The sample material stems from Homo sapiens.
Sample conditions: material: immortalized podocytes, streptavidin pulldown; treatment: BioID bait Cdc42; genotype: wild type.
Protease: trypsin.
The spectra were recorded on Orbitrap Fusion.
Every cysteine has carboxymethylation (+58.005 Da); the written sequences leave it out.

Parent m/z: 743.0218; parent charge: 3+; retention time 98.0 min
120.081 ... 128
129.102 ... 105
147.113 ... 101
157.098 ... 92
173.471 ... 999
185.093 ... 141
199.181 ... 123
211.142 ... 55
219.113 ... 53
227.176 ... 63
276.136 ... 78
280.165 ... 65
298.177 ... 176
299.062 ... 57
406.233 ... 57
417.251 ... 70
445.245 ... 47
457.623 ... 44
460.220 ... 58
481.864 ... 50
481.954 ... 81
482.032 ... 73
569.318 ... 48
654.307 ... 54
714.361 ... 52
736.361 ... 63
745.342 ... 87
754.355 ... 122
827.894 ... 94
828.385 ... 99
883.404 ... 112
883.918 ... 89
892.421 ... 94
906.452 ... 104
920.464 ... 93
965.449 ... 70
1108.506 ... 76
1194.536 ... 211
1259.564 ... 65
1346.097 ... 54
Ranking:
#1 SPLFQFAEISSSTSHSDASTK (secure, 99%)
Chemical formula: C96H147N25O36
Calculated monoisotopic mass: 2226.0441 Da
Bonds covered: 10 of 20
Protein's organism: Homo sapiens
Measured neutral mass: 2226.044 Da
Order taken from the database: S1-P2, A7-E8, S10-S14, H15-D17, A18-T20
Fragment annotation: 120.081 imm F; 129.102 y1-H2O+; 147.113 y1+; 157.098 a2+; 185.093 b2+; 280.165 b3-H2O+; 298.177 b3+; 406.233 y4+; 417.251 a4+; 445.245 b4+; 654.307 y13++; 745.342 y7+; 754.355 y15++; 827.894 y16++; 883.404 y17-NH3++; 920.464 b8+; 965.449 y18++; 1194.536 y12+